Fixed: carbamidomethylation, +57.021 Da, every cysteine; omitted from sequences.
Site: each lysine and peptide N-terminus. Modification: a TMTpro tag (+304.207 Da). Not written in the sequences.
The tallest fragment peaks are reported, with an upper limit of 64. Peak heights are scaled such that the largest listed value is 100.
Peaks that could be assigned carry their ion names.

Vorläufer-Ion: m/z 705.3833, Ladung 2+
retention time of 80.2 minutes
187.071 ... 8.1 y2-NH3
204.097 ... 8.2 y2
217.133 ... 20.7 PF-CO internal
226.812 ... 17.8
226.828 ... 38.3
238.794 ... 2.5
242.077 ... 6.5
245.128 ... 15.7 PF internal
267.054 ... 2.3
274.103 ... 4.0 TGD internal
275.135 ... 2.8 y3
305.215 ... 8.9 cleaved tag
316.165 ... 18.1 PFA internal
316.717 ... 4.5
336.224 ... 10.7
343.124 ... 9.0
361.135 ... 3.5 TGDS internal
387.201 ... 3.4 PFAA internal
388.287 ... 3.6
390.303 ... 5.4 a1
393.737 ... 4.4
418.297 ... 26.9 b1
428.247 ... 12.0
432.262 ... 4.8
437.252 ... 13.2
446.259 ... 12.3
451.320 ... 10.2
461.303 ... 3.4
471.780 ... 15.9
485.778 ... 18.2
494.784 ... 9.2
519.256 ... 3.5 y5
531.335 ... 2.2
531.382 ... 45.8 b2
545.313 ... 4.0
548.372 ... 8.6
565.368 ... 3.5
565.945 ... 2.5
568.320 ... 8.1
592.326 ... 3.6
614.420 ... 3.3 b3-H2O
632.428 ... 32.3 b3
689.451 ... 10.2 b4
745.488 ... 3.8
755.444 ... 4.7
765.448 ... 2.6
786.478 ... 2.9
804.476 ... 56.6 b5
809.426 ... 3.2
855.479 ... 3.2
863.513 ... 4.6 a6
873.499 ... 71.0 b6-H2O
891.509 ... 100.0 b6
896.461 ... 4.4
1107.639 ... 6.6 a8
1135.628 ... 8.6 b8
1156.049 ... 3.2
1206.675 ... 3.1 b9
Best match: LLTGDSPFAAN
How sure: firm
Modified residues: only the fixed ones; Formula: C57[13C]7H101N13[15N]2O20; Monoisotopic mass: 1408.7523 Da; Share of listed intensity explained: 65%; Backbone bonds with an ion: 8 of 10; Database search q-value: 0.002; Observed mass: 1408.752 Da; Termini: one end was not made by the enzyme

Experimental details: Proteolysis was carried out with trypsin. For these measurements the instrument was Orbitrap Fusion Lumos.